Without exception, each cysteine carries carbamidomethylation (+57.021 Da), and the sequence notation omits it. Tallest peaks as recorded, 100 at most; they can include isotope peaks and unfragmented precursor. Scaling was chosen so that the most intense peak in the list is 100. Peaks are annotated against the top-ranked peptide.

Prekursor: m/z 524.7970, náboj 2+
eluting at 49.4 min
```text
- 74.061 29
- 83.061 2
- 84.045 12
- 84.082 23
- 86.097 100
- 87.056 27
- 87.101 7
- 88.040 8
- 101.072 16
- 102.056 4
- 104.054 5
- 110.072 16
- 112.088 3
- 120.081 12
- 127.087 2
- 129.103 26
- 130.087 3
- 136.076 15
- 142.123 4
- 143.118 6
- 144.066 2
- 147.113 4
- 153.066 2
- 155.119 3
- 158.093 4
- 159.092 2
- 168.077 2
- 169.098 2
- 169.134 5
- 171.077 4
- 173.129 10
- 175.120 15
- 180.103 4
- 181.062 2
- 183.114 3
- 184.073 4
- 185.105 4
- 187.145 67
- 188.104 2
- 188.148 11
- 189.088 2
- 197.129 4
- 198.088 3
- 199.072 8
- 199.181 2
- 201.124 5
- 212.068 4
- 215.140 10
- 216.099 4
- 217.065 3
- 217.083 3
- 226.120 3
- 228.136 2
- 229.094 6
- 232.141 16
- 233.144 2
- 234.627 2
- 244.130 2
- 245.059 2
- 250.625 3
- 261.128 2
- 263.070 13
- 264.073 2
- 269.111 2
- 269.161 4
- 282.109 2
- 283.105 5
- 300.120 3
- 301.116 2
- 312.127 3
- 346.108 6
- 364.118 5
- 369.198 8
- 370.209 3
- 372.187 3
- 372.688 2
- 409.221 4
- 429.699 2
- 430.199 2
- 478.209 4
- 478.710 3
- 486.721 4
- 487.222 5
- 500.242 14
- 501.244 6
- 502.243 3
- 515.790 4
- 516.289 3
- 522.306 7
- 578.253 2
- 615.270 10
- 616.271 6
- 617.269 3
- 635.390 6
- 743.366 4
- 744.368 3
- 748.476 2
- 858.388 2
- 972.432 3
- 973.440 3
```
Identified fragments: immonium L/I at 86.097; a1 at 101.072; y1 at 175.120; immonium Y at 136.076; immonium Q-NH3 at 84.045; immonium D at 88.040; y4 at 522.306; immonium L/I iso1 at 87.101; y5 at 635.390; b3-H2O at 283.105; y3 at 409.221; prec-H2O^2 at 515.790; a2 at 158.093; immonium R-NH3 at 112.088; prec-H2O^2 iso1 at 516.289; b2-H2O at 168.077; b3 at 301.116; y6 at 748.476
Best candidate: QGDIIIAYR
P(correct): 0.99
Alternatives: n/a
Modifications: none | Formula: C47H77N13O14 | Calculated monoisotopic mass: 1047.5713 Da | Error: +7.8 ppm | Cleavages seen: 5 of 8 | Order not shown by the fragments: Q1-D3, A7-Y8
Apparently also in the isolation window: TLM(+15.99)DTINNTVNDKDMHGR (4+), giving b2 at 215.140; y2 at 232.141; y3 at 369.198; y4 at 500.242; b5 at 578.253; y5 at 615.270; y6 at 743.366; y7 at 858.388; y8 at 972.432

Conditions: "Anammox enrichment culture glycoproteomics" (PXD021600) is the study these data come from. Organisms in this study: Candidatus Kuenenia stuttgartensis and Candidatus Brocadia sapporoensis. Sample conditions: material: enrichment culture biomass. Digestion enzyme: trypsin. Fragmentation: HCD; instrument: Q Exactive.